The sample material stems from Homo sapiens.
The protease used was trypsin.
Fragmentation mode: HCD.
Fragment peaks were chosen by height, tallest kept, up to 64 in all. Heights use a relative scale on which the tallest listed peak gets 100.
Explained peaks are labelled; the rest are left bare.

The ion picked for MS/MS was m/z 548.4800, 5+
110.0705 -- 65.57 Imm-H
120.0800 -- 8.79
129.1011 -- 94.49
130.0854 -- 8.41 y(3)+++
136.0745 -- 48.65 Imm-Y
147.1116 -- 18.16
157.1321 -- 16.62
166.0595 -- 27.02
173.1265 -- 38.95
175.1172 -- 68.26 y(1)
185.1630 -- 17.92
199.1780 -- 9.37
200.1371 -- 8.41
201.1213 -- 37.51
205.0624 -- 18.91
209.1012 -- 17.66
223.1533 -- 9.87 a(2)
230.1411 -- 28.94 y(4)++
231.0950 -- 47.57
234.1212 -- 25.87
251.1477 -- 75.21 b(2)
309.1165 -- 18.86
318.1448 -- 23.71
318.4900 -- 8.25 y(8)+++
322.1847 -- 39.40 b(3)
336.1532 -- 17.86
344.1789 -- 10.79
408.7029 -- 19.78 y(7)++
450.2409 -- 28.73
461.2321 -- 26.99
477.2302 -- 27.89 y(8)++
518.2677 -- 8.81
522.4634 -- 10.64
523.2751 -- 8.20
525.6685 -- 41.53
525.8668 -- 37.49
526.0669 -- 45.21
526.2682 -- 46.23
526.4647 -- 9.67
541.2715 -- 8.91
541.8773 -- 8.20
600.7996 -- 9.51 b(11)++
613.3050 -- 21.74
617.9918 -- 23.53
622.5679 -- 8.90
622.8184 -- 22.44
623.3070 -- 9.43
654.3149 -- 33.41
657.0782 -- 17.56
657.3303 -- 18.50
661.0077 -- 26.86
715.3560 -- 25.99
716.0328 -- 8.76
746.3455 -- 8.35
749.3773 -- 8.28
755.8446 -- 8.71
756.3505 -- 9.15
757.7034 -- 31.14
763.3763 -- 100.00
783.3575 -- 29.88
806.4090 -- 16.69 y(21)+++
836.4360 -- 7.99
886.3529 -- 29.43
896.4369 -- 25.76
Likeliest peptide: IHAKGSYESARILMN[Deamidated]LHNNEAGRR
Posterior probability: 55%
Close rivals: IHAKGSYESARILMNLHNNEAGRR isolated at M+1 35%